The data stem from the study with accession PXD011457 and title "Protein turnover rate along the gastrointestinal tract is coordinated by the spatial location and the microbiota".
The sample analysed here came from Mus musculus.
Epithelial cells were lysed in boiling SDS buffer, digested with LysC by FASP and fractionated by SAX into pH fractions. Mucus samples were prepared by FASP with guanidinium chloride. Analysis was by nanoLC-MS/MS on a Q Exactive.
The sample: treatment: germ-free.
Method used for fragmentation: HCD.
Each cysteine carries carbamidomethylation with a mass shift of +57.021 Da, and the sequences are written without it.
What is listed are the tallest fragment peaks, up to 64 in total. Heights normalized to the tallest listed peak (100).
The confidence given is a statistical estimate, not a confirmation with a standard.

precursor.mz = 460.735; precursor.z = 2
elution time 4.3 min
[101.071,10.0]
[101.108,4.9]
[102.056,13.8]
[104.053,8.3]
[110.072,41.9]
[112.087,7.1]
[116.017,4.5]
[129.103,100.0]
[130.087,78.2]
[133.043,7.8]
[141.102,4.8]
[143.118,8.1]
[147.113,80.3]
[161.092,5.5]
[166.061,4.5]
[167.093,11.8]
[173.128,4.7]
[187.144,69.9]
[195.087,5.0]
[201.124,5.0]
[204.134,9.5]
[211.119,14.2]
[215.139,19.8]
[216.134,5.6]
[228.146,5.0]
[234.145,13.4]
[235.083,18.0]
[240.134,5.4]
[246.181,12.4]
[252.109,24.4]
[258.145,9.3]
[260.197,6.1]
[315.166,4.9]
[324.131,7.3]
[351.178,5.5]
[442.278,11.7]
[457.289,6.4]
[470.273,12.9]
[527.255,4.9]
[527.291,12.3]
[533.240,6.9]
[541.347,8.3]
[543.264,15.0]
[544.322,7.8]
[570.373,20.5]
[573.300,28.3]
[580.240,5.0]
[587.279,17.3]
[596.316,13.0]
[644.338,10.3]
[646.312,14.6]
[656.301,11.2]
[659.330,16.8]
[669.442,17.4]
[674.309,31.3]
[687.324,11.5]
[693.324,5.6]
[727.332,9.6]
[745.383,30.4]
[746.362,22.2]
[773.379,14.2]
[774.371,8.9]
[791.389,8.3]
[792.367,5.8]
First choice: ARLEGCSK (0.99)
Mods: only the fixed ones
Molecular formula: C36H65N13O13S
Calculated mass: 919.4546 Da
Explained intensity: 40%
Order not fixed by the main ion series: A1-R2
Explained peaks:
- y1-H2O, 129.103
- y1, 147.113
- y1-NH3, 130.087
- a6, 659.330
- b2-NH3, 211.119
- imm(E), 102.056
- y2, 234.145
- b4, 470.273
- b5, 527.291
- a4, 442.278
- b6, 687.324
- imm(C(cam)), 133.043
- imm(R-NH3), 112.087
- y2-H2O, 216.134
- y6, 693.324
- y5, 580.240
- b2, 228.146
- imm(K), 101.108